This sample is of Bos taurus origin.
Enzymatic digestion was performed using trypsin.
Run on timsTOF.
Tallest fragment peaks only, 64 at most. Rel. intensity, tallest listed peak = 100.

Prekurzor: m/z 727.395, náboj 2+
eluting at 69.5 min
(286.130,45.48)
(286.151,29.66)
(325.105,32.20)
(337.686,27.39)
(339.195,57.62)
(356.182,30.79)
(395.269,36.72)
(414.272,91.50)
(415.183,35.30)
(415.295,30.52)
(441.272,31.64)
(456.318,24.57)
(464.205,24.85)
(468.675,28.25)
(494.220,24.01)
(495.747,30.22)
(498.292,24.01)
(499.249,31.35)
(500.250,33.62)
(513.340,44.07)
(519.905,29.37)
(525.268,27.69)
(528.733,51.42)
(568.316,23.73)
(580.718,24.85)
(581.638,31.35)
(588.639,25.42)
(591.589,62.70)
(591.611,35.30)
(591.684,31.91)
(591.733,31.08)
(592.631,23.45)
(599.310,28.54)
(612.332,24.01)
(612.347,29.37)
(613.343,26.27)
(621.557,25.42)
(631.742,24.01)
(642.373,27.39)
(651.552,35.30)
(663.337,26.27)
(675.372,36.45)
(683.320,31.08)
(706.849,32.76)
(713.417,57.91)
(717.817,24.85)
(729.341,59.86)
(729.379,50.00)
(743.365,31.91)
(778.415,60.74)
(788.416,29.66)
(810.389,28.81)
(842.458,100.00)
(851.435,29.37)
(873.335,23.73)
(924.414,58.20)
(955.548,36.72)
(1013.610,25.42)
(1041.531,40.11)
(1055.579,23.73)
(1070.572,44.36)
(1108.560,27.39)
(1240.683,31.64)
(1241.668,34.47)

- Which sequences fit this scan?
  NVGLDIEAEVPAVK
P(correct): 0.99

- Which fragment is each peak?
  y4+: 414.272
y5+ +V: 513.340
y6+ +E: 642.373
y7+ +A: 713.417
y8+ +E: 842.458
y9+ +I: 955.548
y10+ +D: 1070.572
y12+ +GL: 1240.683
b5+: 499.249
b6+ +I: 612.332
b9-NH3+: 924.414

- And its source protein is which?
  T-complex protein 1 subunit theta (CCT8, Q3ZCI9), residues 477 to 490; the same sequence is also encoded elsewhere (other genes: 1).

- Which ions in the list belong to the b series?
  b5 and b6.

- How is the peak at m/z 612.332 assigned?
  The ion b6+ accounts for m/z 612.332: the first 6 residues (NVGLDI), charge 1+.